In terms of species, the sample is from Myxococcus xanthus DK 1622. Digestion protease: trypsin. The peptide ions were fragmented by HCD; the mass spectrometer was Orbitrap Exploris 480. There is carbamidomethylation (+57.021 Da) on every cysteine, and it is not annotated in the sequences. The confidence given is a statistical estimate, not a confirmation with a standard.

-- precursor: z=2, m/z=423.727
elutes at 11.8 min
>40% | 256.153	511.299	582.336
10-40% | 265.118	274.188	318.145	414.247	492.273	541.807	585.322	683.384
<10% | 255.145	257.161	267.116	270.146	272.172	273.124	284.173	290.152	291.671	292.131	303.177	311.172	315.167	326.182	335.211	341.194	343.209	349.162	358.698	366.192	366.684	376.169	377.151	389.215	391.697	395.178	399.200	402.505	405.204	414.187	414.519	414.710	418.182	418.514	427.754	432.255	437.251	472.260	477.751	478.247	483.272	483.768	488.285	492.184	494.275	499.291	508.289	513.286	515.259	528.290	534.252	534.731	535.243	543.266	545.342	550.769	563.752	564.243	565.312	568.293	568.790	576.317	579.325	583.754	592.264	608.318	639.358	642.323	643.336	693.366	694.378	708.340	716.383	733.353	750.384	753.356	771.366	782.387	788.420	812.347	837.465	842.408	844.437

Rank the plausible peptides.
YTAPAAPR
Assignment confidence: 99%
Lower-ranked matches: none in contention

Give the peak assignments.
255.15: y2-NH3
256.15: y5++
265.12: b2
270.15: internal-TAP
272.17: y2
291.67: y6++
311.17: internal-APAA
318.15: b3-H2O
326.18: y3-NH3
343.21: y3
414.25: y4
494.28: y5-NH3
511.30: y5
565.31: y6-NH3
582.34: y6
683.38: y7

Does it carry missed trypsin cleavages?
No.

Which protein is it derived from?
Biotin carboxyl carrier protein of acetyl-CoA carboxylase (BHS09_28860, A0AAE6KUQ6), residues 89 to 96 (not unique: other genes encoding it, 1).

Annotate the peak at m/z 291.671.
m/z 291.671 represents y6++, namely the last 6 residues (APAAPR), charge 2+.